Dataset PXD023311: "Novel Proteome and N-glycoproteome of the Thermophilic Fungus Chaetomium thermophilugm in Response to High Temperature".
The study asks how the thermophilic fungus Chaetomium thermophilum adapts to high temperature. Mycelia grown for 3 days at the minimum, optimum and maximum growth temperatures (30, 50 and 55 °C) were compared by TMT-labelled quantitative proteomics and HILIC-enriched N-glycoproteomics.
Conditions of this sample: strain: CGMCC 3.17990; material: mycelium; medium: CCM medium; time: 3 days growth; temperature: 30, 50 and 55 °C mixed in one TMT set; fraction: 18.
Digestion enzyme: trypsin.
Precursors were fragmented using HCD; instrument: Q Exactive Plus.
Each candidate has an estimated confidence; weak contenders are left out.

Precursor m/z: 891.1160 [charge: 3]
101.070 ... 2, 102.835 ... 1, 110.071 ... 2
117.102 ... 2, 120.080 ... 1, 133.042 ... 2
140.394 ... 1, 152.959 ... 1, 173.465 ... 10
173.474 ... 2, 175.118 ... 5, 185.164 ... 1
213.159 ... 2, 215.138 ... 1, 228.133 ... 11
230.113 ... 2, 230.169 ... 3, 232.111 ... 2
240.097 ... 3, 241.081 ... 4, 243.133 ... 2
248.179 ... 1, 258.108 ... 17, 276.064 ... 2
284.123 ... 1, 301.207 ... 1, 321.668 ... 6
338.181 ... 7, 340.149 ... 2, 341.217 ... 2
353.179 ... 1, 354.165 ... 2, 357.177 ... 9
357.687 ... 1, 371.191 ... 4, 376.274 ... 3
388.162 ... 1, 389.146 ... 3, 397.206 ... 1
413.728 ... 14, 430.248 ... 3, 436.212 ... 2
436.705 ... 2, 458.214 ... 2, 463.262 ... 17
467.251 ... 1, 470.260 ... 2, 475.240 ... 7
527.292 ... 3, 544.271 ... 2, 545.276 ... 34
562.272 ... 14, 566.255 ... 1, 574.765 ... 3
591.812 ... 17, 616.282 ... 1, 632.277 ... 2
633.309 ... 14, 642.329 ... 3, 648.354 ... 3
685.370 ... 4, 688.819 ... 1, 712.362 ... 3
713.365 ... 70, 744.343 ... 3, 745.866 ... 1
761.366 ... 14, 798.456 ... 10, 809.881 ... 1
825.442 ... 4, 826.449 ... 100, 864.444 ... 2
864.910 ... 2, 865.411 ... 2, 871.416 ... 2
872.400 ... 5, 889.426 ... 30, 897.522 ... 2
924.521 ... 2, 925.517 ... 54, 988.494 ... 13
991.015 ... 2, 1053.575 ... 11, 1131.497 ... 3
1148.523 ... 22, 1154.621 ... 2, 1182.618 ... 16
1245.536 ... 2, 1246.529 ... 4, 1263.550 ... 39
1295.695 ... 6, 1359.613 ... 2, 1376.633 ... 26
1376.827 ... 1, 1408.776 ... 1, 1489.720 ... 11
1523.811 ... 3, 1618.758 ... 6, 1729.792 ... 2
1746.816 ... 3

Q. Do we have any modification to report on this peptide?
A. Yes, it has a TMT 6/10/11-plex tag on the N-terminus and carbamidomethylation on C13.

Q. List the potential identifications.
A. [TMT6plex]-AEDPALVQELLDC[Carbamidomethyl]VQQASHYR
Match confidence: confident

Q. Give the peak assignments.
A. b_6 at 826.449, b_5 at 713.365, b_7 at 925.517, y_10 at 1263.550, b_3 at 545.276, y_7 at 889.426, y_11 at 1376.633, y_9 at 1148.523, internal QE at 258.108, b_9 at 1182.618, y_5 at 633.309, y_6 at 761.366, y_4 at 562.272, y_8 at 988.494, internal VQ at 228.133, b_8 at 1053.575, y_12 at 1489.720, a_6 at 798.456, internal VQE at 357.177, y_3 at 475.240, y_2 at 338.181, b_10 at 1295.695, y_13 at 1618.758, y_1 at 175.118, y_7-NH3 at 872.400, internal QEL at 371.191, a_5 at 685.370, y_10-NH3 at 1246.529, y_9 2+ at 574.765, intact tag at 230.169, b_4 at 642.329, internal QE-H2O at 240.097, b_2 at 430.248, b_12 at 1523.811, internal LDC[Carbamidomethyl] at 389.146, y_14 at 1746.816, y_6-NH3 at 744.343, y_9-NH3 at 1131.497, y_10 2+ at 632.277, internal QE-CO at 230.113, a_7 at 897.522, y_7-H2O at 871.416, y_11-NH3 at 1359.613, y_14-NH3 at 1729.792, internal LVQ at 341.217, internal LVQE at 470.260, internal DC[Carbamidomethyl] at 276.064, internal LV at 213.159, y_7-H2O 2+ at 436.212, internal EL at 243.133, y_7-NH3 2+ at 436.705, C(cam) immonium at 133.042, y_14-H2O 2+ iso1 at 865.411, a_9 at 1154.621, y_3-NH3 at 458.214, y_10-H2O at 1245.536, Q immonium at 101.070, H immonium at 110.071, y_14-H2O 2+ at 864.910, y_5-NH3 at 616.282, b_1 at 301.207, internal LV-CO at 185.164, internal DPA at 284.123, internal C[Carbamidomethyl]VQ at 388.162, internal QEL-H2O at 353.179, internal DPAL at 397.206, y_9-NH3 2+ at 566.255, y_11 2+ at 688.819, internal EL-CO at 215.138, y_13 2+ at 809.881, b_11 at 1408.776

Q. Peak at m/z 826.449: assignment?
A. The ion b_6 accounts for m/z 826.449: the first 6 residues (AEDPAL), charge 1+.

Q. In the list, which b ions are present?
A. b1, b2, b3, b4, b5, b6, b7, b8, b9, b10, b11 and b12.

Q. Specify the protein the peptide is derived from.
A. H/ACA ribonucleoprotein complex subunit 2 (CTHT_0066810, G0SGM0, Chaetomium thermophilum), residues 12 to 32.